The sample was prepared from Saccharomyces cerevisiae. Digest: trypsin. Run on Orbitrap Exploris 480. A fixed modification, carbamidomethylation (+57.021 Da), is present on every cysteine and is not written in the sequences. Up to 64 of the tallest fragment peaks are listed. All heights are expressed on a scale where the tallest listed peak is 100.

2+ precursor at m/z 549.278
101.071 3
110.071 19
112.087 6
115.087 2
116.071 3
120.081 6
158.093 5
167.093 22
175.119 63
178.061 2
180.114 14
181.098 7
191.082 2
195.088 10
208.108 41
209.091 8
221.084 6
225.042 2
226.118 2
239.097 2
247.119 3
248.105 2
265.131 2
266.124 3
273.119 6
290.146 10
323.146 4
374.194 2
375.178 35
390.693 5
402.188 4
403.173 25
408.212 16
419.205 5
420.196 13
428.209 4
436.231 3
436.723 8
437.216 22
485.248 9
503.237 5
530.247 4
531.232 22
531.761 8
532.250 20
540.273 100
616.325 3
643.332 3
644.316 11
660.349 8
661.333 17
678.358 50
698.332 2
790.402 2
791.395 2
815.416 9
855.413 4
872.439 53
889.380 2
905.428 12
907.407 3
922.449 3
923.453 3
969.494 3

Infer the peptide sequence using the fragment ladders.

Since the precursor at m/z 549.278 has charge 2+, its neutral mass is 1096.541 Da.

y series, reading in from the C-terminus, initial value water plus a proton (19.018):
y1 175.119: +156.101 = R
y2 290.146: +115.027 = D
y3 437.216: +147.070 = F
y5 678.358: +241.142 = perhaps L/I + Q (order unknown)
y6 815.416: +137.058 = H
y7 872.439: +57.023 = G
y8 969.494: +97.055 = P
What remains between the final y ion and the whole peptide (MH+)? 128.05 = Q

b-ion ladder, read starting at the N-terminus, from a single proton (1.007):
b2 226.118: +225.111 = perhaps P + Q (order unknown)
b4 420.196: +194.078 = perhaps G + H (order unknown)

Together the steps give QPGH<241.142>FDR, with each open stretch written as its mass.

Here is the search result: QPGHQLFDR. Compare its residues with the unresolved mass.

QL accounts for the 241.142 gap (calc. 241.143).
Total: 1096.541 Da calculated, 1096.541 Da from the precursor.

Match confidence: almost certain, 99%
Fragment matches:
mz,ion
540.27,precursor-H2O(2+)
175.12,y1
872.44,y7
678.36,y5
208.11,b2-H2O
403.17,b4-NH3
437.22,y3
167.09,GH-CO internal
531.23,b5-NH3
110.07,H immonium
408.21,y6(2+)
420.20,b4
905.43,b8-H2O
644.32,b6-NH3
195.09,GH internal
290.15,y2
815.42,y6
485.25,y8(2+)
436.72,y7(2+)
209.09,b2-NH3
660.35,y5-H2O
273.12,y2-NH3
120.08,F immonium
112.09,R-NH3 immonium
419.21,y3-H2O
158.09,y1-NH3
323.15,GHQ internal
428.21,y7-NH3(2+)
402.19,b4-H2O
855.41,y7-NH3
530.25,b5-H2O
266.12,HQ internal
969.49,y8
643.33,b6-H2O
101.07,a1
436.23,GHQL internal
791.40,b7-NH3
265.13,b3-H2O
790.40,b7-H2O
226.12,b2